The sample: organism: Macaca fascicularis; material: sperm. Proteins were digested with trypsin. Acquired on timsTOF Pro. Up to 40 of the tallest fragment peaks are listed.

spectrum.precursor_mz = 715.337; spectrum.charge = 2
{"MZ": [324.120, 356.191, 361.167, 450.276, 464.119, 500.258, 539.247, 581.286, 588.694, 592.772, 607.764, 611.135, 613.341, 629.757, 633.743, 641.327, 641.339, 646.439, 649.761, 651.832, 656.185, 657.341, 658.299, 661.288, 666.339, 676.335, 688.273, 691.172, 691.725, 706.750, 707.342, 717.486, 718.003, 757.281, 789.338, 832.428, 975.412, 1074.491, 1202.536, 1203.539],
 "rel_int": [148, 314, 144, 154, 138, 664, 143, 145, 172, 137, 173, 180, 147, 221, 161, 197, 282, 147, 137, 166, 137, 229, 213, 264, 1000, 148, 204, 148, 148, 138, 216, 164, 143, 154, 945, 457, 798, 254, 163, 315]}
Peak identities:
661.288: y5
789.338: y6 +Q
975.412: y7 +W
1074.491: y8 +V
1202.536: y9 +Q
356.191: b3 +INQ
641.339: b5 +VW
592.772: y9-H2O^2+
613.341: a5
Proposed peptide: INQVWQNENER (prob. 99%)
Modified residues: none
Chemical formula: C60H92N20O21
Monoisotopic mass: 1428.6746 Da
Share of listed intensity explained: 32%
Backbone bonds with an ion: 5 of 10
Order not shown by the fragments: I1-N2, N7-R11